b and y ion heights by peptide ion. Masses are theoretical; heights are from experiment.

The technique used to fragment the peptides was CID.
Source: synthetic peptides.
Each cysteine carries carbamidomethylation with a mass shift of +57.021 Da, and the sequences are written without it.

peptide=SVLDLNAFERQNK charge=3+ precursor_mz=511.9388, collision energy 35
147.113 0.01 [y1]; 187.108 0.88 [b2]; 195.111 0.01 [y3(2+)]; 261.156 0.01 [y2]; 273.161 0.01 [y4(2+)];
300.192 0.15 [b3]; 337.683 0.01 [y5(2+)]; 389.214 0.01 [y3]; 411.217 0.03 [y6(2+)]; 415.219 0.06 [b4];
503.757 0.17 [y8(2+)]; 528.303 0.02 [b5]; 545.315 0.02 [y4]; 560.299 0.27 [y9(2+)]; 573.301 0.01 [b10(2+)];
617.812 1.00 [y10(2+)]; 637.330 0.01 [b11(2+)]; 642.346 0.01 [b6]; 694.352 0.01 [b12(2+)]; 713.383 0.01 [b7];
723.889 0.03 [y12(2+)]; 821.426 0.01 [y6]; 860.451 0.01 [b8]; 892.464 0.01 [y7]; 989.494 0.01 [b9];
1006.506 0.01 [y8]; 1119.591 0.01 [y9]

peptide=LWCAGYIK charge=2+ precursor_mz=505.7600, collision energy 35
147.113 0.01 [y1]; 260.197 0.01 [y2]; 300.171 0.36 [b2]; 356.178 0.01 [y6(2+)]; 423.260 0.01 [y3];
449.218 0.10 [y7(2+)]; 460.201 0.10 [b3]; 480.282 0.05 [y4]; 531.238 0.01 [b4]; 551.319 0.16 [y5];
588.260 0.01 [b5]; 711.349 1.00 [y6]; 751.323 0.02 [b6]; 864.407 0.03 [b7]; 897.429 0.06 [y7]

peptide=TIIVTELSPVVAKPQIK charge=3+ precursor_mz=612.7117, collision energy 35
215.139 0.06 [b2]; 243.158 0.01 [y4(2+)]; 260.197 0.01 [y2]; 328.223 0.05 [b3]; 388.255 0.01 [y3];
392.258 0.01 [y7(2+)]; 427.292 0.04 [b4]; 441.792 0.01 [y8(2+)]; 485.308 0.01 [y4]; 490.319 0.02 [y9(2+)];
528.339 0.02 [b5]; 533.835 0.07 [y10(2+)]; 590.377 0.08 [y11(2+)]; 613.403 0.01 [y5]; 654.898 0.11 [y12(2+)];
657.382 0.01 [b6]; 676.413 0.01 [b13(2+)]; 684.440 0.01 [y6]; 705.422 0.39 [y13(2+)]; 724.940 0.01 [b14(2+)];
754.956 0.35 [y14(2+)]; 770.466 0.02 [b7]; 783.509 0.01 [y7]; 811.498 1.00 [y15(2+)]; 857.498 0.01 [b8];
868.040 0.01 [y16(2+)]; 882.577 0.01 [y8]; 979.630 0.01 [y9]; 1053.619 0.01 [b10]; 1066.662 0.01 [y10];
1152.688 0.01 [b11]

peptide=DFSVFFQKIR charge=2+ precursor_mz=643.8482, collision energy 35
263.103 0.11 [b2]; 288.203 0.09 [y2]; 346.216 0.02 [y5(2+)]; 350.135 0.12 [b3]; 416.298 0.12 [y3];
419.750 0.16 [y6(2+)]; 449.203 0.04 [b4]; 469.285 0.13 [y7(2+)]; 500.250 0.01 [b8(2+)]; 512.801 0.50 [y8(2+)];
544.357 0.19 [y4]; 586.335 0.60 [y9(2+)]; 596.271 0.05 [b5]; 691.425 0.49 [y5]; 743.340 0.03 [b6];
838.493 1.00 [y6]; 871.398 0.03 [b7]; 937.562 0.17 [y7]; 999.493 0.02 [b8]; 1024.594 0.21 [y8];
1112.578 0.10 [b9]; 1171.662 0.01 [y9]

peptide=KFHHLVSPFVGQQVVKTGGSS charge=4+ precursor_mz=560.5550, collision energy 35
184.101 0.01 [b4(3+)]; 193.082 0.01 [y2]; 207.118 0.01 [b3(2+)]; 250.103 0.01 [y3]; 275.648 0.01 [b4(2+)];
276.171 0.01 [b2]; 283.829 0.01 [b7(3+)]; 307.125 0.01 [y4]; 316.180 0.01 [b8(3+)]; 318.172 0.02 [y7(2+)];
332.190 0.01 [b5(2+)]; 365.203 0.01 [b9(3+)]; 367.706 0.02 [y8(2+)]; 381.724 0.02 [b6(2+)]; 398.226 0.01 [b10(3+)];
408.173 0.02 [y5]; 413.230 0.02 [b3]; 417.233 0.04 [b11(3+)]; 425.240 0.01 [b7(2+)]; 431.735 0.04 [y9(2+)];
459.919 0.05 [b12(3+)]; 495.764 0.03 [y10(2+)]; 524.275 0.03 [y11(2+)]; 536.267 1.00 [y6]; 547.301 0.12 [b9(2+)];
550.288 0.02 [b4]; 596.835 0.24 [b10(2+)]; 609.664 0.01 [y18(3+)]; 611.349 0.03 [b16(3+)]; 625.346 0.08 [b11(2+)];
635.336 0.43 [y7]; 645.032 0.02 [b17(3+)]; 647.344 0.02 [y13(2+)]; 655.350 0.01 [y19(3+)]; 663.373 0.02 [b5];
689.375 0.16 [b12(2+)]; 704.373 0.08 [y20(3+)]; 734.404 0.15 [y8]; 739.386 0.05 [y15(2+)]; 753.404 0.36 [b13(2+)];
762.441 0.02 [b6]; 788.920 0.04 [y16(2+)]; 802.938 0.09 [b14(2+)]; 845.462 0.01 [y17(2+)]; 849.473 0.01 [b7];
852.473 0.04 [b15(2+)]; 862.463 0.04 [y9]; 916.520 0.01 [b16(2+)]; 946.526 0.01 [b8]; 982.521 0.01 [y19(2+)];
990.521 0.01 [y10]; 995.555 0.01 [b18(2+)]; 1047.543 0.01 [y11]; 1067.581 0.01 [b20(2+)]; 1192.663 0.01 [b10]

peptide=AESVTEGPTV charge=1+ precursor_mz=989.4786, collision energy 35
288.119 0.05 [b3]; 316.187 0.11 [y3]; 373.208 0.26 [y4]; 387.187 0.07 [b4]; 488.235 0.10 [b5];
502.251 0.49 [y5]; 603.298 1.00 [y6]; 617.278 0.48 [b6]; 674.299 0.49 [b7]; 702.367 0.15 [y7];
771.352 0.18 [b8]; 789.399 0.29 [y8]; 872.400 0.48 [b9]; 918.441 0.02 [y9]

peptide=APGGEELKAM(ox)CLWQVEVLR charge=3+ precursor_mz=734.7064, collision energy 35
226.119 0.01 [b3]; 283.140 0.02 [b4]; 288.203 0.06 [y2]; 308.195 0.02 [y5(2+)]; 372.224 0.01 [y6(2+)];
387.271 0.17 [y3]; 391.706 0.01 [b8(2+)]; 412.183 0.06 [b5]; 427.224 0.01 [b9(2+)]; 465.264 0.09 [y7(2+)];
500.742 0.03 [b10(2+)]; 516.314 0.46 [y4]; 521.806 0.02 [y8(2+)]; 541.225 0.08 [b6]; 580.757 0.04 [b11(2+)];
601.821 0.04 [y9(2+)]; 615.382 0.71 [y5]; 637.299 0.18 [b12(2+)]; 654.309 0.18 [b7]; 675.339 0.05 [y10(2+)];
743.441 0.64 [y6]; 774.905 0.20 [y12(2+)]; 782.404 0.10 [b8]; 794.368 0.22 [b14(2+)]; 831.447 0.33 [y13(2+)];
843.903 0.14 [b15(2+)]; 853.441 0.04 [b9]; 895.968 0.40 [y14(2+)]; 908.424 0.11 [b16(2+)]; 929.520 1.00 [y7];
957.958 0.06 [b17(2+)]; 960.490 0.20 [y15(2+)]; 989.000 0.34 [y16(2+)]; 1000.477 0.07 [b10]; 1042.604 0.12 [y8];
1066.037 0.10 [y18(2+)]; 1160.507 0.02 [b11]; 1202.635 0.12 [y9]; 1273.592 0.08 [b12]; 1349.670 0.02 [y10];
1420.708 0.03 [y11]; 1459.671 0.03 [b13]; 1548.802 0.01 [y12]; 1587.729 0.01 [b14]; 1661.887 0.01 [y13]

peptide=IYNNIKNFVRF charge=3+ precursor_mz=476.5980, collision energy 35
161.597 0.01 [y2(2+)]; 166.086 0.01 [y1]; 211.132 0.01 [y3(2+)]; 277.155 0.06 [b2]; 322.187 0.01 [y2];
373.713 0.01 [b6(2+)]; 391.198 0.01 [b3]; 405.735 0.02 [y6(2+)]; 421.256 0.04 [y3]; 430.735 0.01 [b7(2+)];
462.277 0.02 [y7(2+)]; 504.269 0.01 [b8(2+)]; 505.241 0.01 [b4]; 519.298 0.03 [y8(2+)]; 553.803 0.01 [b9(2+)];
568.324 0.05 [y4]; 576.320 0.99 [y9(2+)]; 618.325 0.02 [b5]; 631.854 0.01 [b10(2+)]; 657.851 1.00 [y10(2+)];
682.367 0.05 [y5]; 746.420 0.01 [b6]; 810.462 0.01 [y6]; 860.462 0.01 [b7]; 923.546 0.01 [y7];
1007.531 0.01 [b8]; 1037.589 0.01 [y8]; 1106.599 0.01 [b9]

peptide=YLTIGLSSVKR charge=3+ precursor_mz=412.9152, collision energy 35
175.119 0.01 [y1]; 201.645 0.01 [y3(2+)]; 245.161 0.01 [y4(2+)]; 277.155 0.23 [b2]; 288.677 0.01 [y5(2+)];
303.214 0.01 [y2]; 345.219 0.01 [y6(2+)]; 373.730 0.11 [y7(2+)]; 378.202 0.04 [b3]; 430.272 0.11 [y8(2+)];
480.795 1.00 [y9(2+)]; 489.314 0.01 [y4]; 491.286 0.01 [b4]; 537.338 0.11 [y10(2+)]; 548.308 0.01 [b5];
576.346 0.01 [y5]; 661.392 0.01 [b6]; 689.430 0.01 [y6]; 746.452 0.01 [y7]; 748.424 0.01 [b7];
835.456 0.01 [b8]; 859.536 0.01 [y8]

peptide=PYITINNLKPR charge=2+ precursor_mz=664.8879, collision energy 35
261.123 0.44 [b2]; 272.172 0.45 [y2]; 314.200 0.01 [y5(2+)]; 371.222 0.03 [y6(2+)]; 374.207 0.22 [b3];
400.267 0.30 [y3]; 475.255 0.13 [b4]; 478.288 0.14 [y8(2+)]; 513.351 0.11 [y4]; 534.830 0.49 [y9(2+)];
588.339 0.09 [b5]; 616.362 0.27 [y10(2+)]; 627.394 0.29 [y5]; 702.382 0.08 [b6]; 741.437 0.74 [y6];
816.425 0.13 [b7]; 854.521 0.57 [y7]; 929.509 0.28 [b8]; 955.568 1.00 [y8]; 1057.604 0.29 [b9];
1068.652 0.38 [y9]; 1154.657 0.05 [b10]; 1231.716 0.03 [y10]

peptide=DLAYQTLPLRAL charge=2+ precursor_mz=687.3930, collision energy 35
203.139 0.01 [y2]; 229.118 0.03 [b2]; 300.155 0.07 [b3]; 359.240 0.07 [y3]; 392.258 0.01 [y7(2+)];
456.287 0.01 [y8(2+)]; 463.219 0.06 [b4]; 472.324 0.02 [y4]; 537.819 0.06 [y9(2+)]; 569.377 1.00 [y5];
573.338 0.04 [y10(2+)]; 586.327 0.13 [b10(2+)]; 591.277 0.06 [b5]; 621.846 0.23 [b11(2+)]; 629.880 0.01 [y11(2+)];
682.461 0.05 [y6]; 692.325 0.01 [b6]; 783.509 0.18 [y7]; 805.409 0.41 [b7]; 902.462 0.01 [b8];
911.567 0.15 [y8]; 1015.546 0.04 [b9]; 1074.631 0.07 [y9]; 1145.668 0.02 [y10]; 1171.647 0.05 [b10];
1242.684 0.01 [b11]